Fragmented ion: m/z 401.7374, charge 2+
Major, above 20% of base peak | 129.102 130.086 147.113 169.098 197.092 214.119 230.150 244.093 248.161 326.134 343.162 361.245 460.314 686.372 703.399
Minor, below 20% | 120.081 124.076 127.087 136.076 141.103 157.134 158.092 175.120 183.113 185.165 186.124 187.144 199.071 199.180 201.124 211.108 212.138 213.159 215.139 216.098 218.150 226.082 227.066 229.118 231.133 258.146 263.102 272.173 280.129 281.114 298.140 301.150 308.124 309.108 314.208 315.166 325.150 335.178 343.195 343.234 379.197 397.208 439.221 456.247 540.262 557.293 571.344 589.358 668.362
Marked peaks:
147.113	y1
248.161	y2
361.245	y3
460.314	y4
589.358	y5
703.399	y6
214.119	b2
343.162	b3
129.102	y1-H2O
130.086	y1-NH3
230.150	y2-H2O
231.133	y2-NH3
343.234	y3-H2O
571.344	y5-H2O
686.372	y6-NH3
343.195	y6-H2O++
197.092	b2-NH3
325.150	b3-H2O
326.134	b3-NH3
186.124	a2
315.166	a3
185.165	int VL-CO
187.144	int LT-CO
201.124	int EV-CO
211.108	int EV-H2O
213.159	int VL
215.139	int LT
216.098	int NE-CO
226.082	int NE-H2O
229.118	int EV
244.093	int NE
314.208	int VLT
456.247	int NEVL
Match: VNEVLTK
Confidence in the match: secure, 99%
Elemental formula: C35H63N9O12
Theoretical neutral mass: 801.4596 Da
Precursor error: +0.8 ppm
Backbone bonds with an ion: 6 of 6
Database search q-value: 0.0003
Protein: Uncharacterized protein (TDE_1247, Q73NA8)
Position in protein: 141-147
Taxon: Treponema denticola
Residues whose order the peaks leave open: none

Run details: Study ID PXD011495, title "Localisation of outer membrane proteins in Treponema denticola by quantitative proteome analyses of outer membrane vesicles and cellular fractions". Derived from Treponema denticola ATCC 35405. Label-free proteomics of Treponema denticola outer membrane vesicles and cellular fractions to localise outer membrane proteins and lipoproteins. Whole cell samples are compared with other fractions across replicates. Sample conditions: strain: ATCC 35405. Enzyme used for proteolysis: trypsin. Data were collected with HCD fragmentation on Q Exactive.